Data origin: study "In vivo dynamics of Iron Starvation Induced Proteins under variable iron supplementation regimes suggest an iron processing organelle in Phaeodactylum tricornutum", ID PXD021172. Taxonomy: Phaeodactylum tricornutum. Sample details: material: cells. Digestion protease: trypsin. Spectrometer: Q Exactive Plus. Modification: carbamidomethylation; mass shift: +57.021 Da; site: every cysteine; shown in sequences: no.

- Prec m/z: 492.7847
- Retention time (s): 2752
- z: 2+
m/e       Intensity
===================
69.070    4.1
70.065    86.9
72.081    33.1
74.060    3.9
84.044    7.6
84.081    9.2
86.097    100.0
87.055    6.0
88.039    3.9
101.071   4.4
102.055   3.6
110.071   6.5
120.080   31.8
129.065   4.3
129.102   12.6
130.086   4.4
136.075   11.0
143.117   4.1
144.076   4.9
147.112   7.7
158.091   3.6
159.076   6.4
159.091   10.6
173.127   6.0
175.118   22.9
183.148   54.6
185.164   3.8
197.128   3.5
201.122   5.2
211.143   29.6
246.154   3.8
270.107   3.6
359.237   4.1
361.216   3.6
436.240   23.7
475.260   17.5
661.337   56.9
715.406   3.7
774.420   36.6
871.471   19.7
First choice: IPLWNSVR, very high, 99%
Modifications: none; Calculated monoisotopic mass: 983.5553 Da; Explained intensity: 75%; Bonds covered: 6 of 7; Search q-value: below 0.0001; Protein: SGNH hydrolase-type esterase domain-containing protein (PHATRDRAFT_bd1252, B7S3S6); Residues: 431-438; Taxon: Phaeodactylum tricornutum; Measured neutral mass: 983.555 Da; Order taken from the database: S6-V7
Fragment ions:
ion	m/z
Imm-P	70.065
Imm-V	72.081
Imm-L/I	86.097
Imm-N	87.055
y1-NH3+	158.091
Imm-W	159.091
y1+	175.118
a2+	183.148
b2+	211.143
y3+	361.216
y7++	436.240
y4+	475.260
y5+	661.337
y6+	774.420
y7+	871.471